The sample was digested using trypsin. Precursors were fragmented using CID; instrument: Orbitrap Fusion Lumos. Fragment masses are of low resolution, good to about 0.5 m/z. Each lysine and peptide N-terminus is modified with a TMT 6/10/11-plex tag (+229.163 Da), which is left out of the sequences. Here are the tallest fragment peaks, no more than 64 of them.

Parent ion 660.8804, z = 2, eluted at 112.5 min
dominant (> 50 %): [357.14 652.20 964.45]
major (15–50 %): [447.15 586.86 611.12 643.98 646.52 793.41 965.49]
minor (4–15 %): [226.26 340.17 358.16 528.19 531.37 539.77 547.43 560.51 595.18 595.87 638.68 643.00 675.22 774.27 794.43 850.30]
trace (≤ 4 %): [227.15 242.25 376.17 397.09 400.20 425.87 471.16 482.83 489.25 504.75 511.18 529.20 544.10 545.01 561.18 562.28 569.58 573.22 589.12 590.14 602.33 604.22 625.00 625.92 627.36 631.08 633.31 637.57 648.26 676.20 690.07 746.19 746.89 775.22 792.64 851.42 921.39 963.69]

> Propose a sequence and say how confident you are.
GIFVFGNPQL (confidence 0.99)

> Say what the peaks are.
y3-NH3 at 340.17; y3 at 357.14; y3 isotope at 358.16; b2 at 400.20; y4 at 471.16; y5 at 528.19; b3 at 547.43; b4 at 646.52; parent-H2O 2+ at 652.20; y6 at 675.22; y6 isotope at 676.20; y7 at 774.27; y7 isotope at 775.22; b5 at 793.41; b5 isotope at 794.43; b6 at 850.30; b6 isotope at 851.42; y8 at 921.39; b7 at 964.45; b7 isotope at 965.49

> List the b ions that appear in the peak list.
b2, b3, b4, b5, b6 and b7.

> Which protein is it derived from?
Sphingosine-1-phosphate lyase 1 (SGPL1, O95470), residues 439 to 448.

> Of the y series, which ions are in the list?
y3, y4, y5, y6, y7 and y8.

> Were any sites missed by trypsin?
No missed cleavages.